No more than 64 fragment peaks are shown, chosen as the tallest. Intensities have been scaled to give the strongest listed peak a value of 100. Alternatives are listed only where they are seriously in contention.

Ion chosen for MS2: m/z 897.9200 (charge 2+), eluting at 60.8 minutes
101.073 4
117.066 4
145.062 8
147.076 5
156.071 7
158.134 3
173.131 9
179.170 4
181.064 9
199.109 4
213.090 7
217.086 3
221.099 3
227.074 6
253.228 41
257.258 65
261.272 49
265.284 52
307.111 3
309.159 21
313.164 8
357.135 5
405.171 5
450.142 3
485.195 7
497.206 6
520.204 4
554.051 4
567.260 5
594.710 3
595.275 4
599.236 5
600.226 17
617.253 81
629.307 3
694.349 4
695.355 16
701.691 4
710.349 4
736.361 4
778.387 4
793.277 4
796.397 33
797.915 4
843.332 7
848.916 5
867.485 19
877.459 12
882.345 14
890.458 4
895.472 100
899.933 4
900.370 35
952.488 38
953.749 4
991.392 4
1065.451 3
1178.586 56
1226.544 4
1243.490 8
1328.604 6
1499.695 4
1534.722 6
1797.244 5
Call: [TMTpro]-TSSDTVGPEPDGSQN (confidence 99%)
Mods: a TMTpro tag on the N-terminus
Bond coverage: 8 of 14
Protein's organism: Cricetulus griseus
Measured neutral mass: 1793.825 Da
Fragment annotation:
y(4)	405.17
y(5)	520.20
y(6)	617.25
y(9)	900.37
b(4)	695.36
b(5)	796.40
b(6)	895.47
b(7)	952.49
b(9)	1178.59
b(13)	1534.72
y(6)-H2O	599.24
y(6)-NH3	600.23
b(5)-H2O	778.39
b(6)-H2O	877.46
int GS-CO	117.07
int GS	145.06

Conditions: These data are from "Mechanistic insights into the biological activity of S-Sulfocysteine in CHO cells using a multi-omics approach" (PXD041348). The sample comes from Cricetulus griseus. Sample conditions: run type: fraction series; strain: CHO-K1 GS; material: cells; extract: tryptic peptides, high pH reversed-phase fraction; fraction: fraction 1. Digestion of the proteins employed trypsin. Instrument for these spectra: timsTOF Pro.